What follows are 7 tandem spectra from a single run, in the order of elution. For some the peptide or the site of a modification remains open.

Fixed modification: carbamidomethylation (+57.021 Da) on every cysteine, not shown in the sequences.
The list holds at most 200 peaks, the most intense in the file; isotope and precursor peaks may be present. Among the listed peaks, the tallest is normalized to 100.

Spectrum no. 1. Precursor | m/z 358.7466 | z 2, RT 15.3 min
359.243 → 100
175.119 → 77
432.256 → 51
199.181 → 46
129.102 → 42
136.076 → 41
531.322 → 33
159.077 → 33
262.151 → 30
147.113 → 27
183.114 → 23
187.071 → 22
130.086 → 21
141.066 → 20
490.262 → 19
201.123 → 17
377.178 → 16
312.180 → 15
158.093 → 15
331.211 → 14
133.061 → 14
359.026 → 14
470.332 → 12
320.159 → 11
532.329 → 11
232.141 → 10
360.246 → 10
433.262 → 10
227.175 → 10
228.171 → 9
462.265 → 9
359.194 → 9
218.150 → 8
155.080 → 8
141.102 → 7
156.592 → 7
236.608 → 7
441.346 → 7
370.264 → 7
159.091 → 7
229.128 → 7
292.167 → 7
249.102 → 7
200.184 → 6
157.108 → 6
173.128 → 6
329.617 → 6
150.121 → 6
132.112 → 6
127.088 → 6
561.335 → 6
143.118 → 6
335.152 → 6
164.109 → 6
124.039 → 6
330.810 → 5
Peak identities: no ion series assigned
Match: unidentified

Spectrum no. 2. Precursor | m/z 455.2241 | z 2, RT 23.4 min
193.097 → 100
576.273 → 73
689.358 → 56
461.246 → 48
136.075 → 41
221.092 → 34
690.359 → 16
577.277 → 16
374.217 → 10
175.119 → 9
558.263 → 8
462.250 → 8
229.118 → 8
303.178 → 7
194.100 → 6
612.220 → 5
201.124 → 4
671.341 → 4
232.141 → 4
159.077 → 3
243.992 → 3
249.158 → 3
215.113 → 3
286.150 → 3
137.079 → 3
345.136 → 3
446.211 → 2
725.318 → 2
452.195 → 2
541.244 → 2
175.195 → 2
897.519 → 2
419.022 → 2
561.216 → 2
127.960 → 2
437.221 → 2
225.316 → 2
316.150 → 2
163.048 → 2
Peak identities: no ion series assigned
Match: no reliable match

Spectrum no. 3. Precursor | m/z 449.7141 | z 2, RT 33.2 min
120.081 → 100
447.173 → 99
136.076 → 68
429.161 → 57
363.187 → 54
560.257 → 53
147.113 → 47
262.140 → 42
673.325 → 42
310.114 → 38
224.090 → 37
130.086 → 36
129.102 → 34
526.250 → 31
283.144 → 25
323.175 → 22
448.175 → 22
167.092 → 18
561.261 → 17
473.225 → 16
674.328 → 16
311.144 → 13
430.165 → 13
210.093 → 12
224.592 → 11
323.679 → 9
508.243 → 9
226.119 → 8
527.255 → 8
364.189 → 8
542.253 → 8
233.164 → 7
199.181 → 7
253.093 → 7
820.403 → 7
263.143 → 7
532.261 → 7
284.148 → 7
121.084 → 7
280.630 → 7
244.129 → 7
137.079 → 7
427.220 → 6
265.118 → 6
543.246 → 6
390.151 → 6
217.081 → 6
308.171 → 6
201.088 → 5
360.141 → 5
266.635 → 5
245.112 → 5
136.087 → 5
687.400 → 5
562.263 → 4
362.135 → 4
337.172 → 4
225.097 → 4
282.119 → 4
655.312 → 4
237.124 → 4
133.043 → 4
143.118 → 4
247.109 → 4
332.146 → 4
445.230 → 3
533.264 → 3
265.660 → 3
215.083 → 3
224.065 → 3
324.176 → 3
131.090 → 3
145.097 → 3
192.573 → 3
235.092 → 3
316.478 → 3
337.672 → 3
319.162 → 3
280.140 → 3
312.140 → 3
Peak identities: no ion series assigned
Match: no peptide assigned

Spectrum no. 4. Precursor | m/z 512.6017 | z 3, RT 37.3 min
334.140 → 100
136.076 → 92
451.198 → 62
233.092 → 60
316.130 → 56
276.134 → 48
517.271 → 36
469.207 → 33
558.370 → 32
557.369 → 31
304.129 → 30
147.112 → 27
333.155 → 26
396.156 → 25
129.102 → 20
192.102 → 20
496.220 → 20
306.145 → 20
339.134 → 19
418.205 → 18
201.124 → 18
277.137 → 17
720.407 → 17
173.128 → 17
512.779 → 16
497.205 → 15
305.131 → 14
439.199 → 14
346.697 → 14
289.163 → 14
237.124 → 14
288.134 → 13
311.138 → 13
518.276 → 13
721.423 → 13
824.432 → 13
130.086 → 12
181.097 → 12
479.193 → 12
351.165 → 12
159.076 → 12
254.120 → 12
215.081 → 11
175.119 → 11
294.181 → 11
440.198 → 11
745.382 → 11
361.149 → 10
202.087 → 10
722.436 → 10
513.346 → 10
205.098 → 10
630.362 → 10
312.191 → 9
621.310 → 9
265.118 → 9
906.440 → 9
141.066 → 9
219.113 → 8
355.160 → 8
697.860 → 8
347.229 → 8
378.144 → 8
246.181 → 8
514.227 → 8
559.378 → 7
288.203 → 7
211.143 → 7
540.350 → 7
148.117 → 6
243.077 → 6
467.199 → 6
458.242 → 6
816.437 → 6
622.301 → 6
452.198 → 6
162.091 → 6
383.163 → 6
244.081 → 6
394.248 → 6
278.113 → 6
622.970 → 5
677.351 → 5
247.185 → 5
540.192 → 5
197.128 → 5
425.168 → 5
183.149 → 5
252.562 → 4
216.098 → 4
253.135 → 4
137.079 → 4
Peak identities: 175.119 y1+, 289.163 y2+, 418.205 y3+, 517.271 y4+, 630.362 y5+, 745.382 y6+, 816.437 y7+, 458.242 y8++, 451.198 b5+, 621.310 b7+, 906.440 b10+, 452.198 b5+ iso1, 518.276 y4+ iso1
Match: AGQHGIGVADIVENR [fairly high, 90%]
Modifications: none
Elemental formula: C64H106N22O22
Bonds covered: 9 of 14

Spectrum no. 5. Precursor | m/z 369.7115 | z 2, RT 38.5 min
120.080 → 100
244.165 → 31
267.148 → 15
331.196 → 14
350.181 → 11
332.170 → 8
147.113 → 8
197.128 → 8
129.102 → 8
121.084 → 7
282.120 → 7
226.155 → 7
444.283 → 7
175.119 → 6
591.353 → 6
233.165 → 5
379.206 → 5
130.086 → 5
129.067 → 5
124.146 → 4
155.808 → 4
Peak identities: no ion series assigned
Match: no peptide assigned

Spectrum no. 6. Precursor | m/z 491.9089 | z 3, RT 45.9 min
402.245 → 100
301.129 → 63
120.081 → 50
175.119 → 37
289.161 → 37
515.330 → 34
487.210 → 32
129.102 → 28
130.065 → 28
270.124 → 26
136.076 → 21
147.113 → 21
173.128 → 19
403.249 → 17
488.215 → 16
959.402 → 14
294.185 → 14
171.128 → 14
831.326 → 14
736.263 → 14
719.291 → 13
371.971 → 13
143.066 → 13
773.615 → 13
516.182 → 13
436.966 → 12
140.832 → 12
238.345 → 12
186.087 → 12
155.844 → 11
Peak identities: 175.119 y1+, 289.161 y2+, 402.245 y3+, 515.330 y4+, 301.129 b2+, 487.210 b3+, 136.076 imm(Y), 403.249 y3+ iso1, 488.215 b3+ iso1
Match: YHWLDDELLNR [high, 98%]
Modifications: none
Elemental formula: C67H96N18O20
Bonds covered: 6 of 10

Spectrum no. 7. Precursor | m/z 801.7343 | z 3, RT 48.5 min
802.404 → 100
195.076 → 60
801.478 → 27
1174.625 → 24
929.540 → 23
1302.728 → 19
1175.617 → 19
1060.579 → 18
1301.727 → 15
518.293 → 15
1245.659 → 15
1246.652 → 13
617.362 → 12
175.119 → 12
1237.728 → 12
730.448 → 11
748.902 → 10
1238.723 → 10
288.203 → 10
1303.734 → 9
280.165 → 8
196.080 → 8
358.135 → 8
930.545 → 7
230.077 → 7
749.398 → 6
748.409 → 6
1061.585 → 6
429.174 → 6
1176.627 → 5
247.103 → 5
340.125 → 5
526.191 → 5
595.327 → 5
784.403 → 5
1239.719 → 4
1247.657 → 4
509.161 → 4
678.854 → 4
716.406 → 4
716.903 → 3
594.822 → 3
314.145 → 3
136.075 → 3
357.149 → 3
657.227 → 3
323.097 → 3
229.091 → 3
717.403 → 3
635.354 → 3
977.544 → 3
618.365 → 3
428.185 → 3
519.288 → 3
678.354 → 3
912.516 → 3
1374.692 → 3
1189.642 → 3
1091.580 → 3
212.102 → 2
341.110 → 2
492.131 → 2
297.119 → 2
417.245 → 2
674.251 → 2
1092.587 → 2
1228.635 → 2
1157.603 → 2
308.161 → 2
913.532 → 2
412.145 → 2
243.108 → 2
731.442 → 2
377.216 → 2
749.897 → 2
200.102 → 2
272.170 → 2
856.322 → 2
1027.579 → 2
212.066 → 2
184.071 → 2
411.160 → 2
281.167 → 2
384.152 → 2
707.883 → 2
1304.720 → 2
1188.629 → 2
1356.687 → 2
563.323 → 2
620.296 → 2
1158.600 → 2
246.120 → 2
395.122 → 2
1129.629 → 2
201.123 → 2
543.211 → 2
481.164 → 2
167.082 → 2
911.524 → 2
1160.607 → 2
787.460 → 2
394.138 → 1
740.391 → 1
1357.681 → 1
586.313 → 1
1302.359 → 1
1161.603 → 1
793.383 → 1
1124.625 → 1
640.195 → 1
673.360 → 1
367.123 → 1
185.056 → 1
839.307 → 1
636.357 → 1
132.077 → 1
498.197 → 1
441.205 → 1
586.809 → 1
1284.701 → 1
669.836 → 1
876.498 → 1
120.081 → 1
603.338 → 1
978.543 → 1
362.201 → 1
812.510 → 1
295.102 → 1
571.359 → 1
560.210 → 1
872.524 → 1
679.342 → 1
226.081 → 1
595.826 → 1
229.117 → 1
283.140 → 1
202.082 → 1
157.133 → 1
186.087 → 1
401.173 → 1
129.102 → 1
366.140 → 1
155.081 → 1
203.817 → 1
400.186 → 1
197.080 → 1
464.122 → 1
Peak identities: no ion series assigned
Match: no reliable match

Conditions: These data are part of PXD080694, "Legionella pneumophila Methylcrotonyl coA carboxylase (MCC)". Species in the dataset: Legionella pneumophila subsp. pneumophila and Legionella pneumophila subsp. pneumophila str. Philadelphia 1. The sample: strain: Philadelphia 1 (ATCC 33152); extract: StrepXT affinity purification, SDS-PAGE gel band. Enzyme used for proteolysis: trypsin. Tandem mass spectra were obtained on Orbitrap Exploris 240.